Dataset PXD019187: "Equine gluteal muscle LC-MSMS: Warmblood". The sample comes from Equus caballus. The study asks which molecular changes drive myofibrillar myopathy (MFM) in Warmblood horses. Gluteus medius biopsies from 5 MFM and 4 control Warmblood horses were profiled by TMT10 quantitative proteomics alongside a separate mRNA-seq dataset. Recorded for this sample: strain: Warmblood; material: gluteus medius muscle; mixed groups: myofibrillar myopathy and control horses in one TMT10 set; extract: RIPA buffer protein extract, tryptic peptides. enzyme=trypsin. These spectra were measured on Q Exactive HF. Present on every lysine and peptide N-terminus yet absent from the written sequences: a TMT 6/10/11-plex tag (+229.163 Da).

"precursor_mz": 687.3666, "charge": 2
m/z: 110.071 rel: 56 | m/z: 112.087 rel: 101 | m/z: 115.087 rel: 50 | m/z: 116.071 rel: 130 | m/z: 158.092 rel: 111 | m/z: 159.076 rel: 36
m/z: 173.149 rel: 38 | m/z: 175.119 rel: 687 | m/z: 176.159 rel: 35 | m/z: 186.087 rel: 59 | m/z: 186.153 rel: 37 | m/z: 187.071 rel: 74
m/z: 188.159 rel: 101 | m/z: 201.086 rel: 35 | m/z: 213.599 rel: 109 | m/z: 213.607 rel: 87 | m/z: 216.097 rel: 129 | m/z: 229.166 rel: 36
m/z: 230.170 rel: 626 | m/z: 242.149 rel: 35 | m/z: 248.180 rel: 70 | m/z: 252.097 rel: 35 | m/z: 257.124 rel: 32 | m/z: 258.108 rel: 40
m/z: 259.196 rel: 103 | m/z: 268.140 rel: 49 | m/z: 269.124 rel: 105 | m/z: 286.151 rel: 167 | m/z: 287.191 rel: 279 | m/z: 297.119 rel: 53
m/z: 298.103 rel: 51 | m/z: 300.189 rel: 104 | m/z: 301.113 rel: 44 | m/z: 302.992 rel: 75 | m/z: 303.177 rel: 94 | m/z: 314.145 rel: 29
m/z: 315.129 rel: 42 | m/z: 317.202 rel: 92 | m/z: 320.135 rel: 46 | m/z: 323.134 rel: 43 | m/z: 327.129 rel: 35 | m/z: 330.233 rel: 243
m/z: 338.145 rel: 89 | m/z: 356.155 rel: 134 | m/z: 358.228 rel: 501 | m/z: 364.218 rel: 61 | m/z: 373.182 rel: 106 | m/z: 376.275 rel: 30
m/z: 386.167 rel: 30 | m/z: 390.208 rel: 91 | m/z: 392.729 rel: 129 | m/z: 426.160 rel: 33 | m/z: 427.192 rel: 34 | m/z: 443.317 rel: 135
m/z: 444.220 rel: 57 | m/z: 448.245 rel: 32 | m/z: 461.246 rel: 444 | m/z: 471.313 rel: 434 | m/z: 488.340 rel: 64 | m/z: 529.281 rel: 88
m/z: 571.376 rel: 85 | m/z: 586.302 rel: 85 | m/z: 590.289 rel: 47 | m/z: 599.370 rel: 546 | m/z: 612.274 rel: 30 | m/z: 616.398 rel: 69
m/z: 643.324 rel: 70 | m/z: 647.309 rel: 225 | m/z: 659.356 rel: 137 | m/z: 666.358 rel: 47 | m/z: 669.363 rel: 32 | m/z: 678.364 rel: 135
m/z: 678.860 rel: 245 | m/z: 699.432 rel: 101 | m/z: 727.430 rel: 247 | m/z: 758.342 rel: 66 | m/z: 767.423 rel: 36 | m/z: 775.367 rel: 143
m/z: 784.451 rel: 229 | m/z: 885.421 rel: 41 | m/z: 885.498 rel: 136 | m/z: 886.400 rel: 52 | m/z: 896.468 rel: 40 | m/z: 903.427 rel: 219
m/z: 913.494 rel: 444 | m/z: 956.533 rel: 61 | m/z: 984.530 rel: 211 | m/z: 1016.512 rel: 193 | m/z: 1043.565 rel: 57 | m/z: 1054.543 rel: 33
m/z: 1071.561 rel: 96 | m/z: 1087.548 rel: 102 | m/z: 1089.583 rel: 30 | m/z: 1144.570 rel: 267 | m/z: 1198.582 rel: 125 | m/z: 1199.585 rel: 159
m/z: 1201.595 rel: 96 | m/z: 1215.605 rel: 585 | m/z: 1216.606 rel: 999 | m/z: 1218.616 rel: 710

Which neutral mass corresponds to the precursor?
M = (m/z − 1.00728) × 2 = 1372.719 Da.

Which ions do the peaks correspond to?
175.119 (y1), 230.170 (tag ion), 599.370 (b4), 358.228 (b2), 461.246 (y4), 913.494 (b7), 471.313 (b3), 287.191 (b1), 727.430 (b5), 678.860 (prec-NH3++), 330.233 (a2), 784.451 (b6), 647.309 (y6), 903.427 (y8), 984.530 (b8), 1016.512 (y9), 286.151 (y2-NH3), 775.367 (y7), 885.498 (a7), 443.317 (a3), 678.364 (prec-H2O++), 216.097 (SQ internal), 158.092 (y1-NH3), 373.182 (y3-NH3), 259.196 (a1), 1087.548 (y10), 699.432 (a5), 112.087 (imm(R-NH3)), 1071.561 (b9), 303.177 (y2), 390.208 (y3), 571.376 (a4), 187.071 (GE internal), 758.342 (y7-NH3), 956.533 (a8), 186.087 (QG internal), 1043.565 (a9), 444.220 (y4-NH3), 297.119 (QGE-H2O internal), 886.400 (y8-NH3), 590.289 (y5), 315.129 (QGE internal), 885.421 (y8-H2O), 896.468 (b7-NH3), 258.108 (GEA internal), 767.423 (b6-NH3), 159.076 (AS internal), 242.149 (LQ internal), 201.086 (EA internal), 1054.543 (b9-NH3), 257.124 (QQ internal), 386.167 (QGEA internal), 314.145 (QQG internal)

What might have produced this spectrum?
GALQQGEASQR - 0.99

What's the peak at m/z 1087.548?
m/z: 1087.548 | Ion: y10 | Description: the last 10 residues (ALQQGEASQR), charge 1+

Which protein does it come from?
PBX homeobox interacting protein 1 (PBXIP1, A0A9L0RTJ4), residues 356 to 366.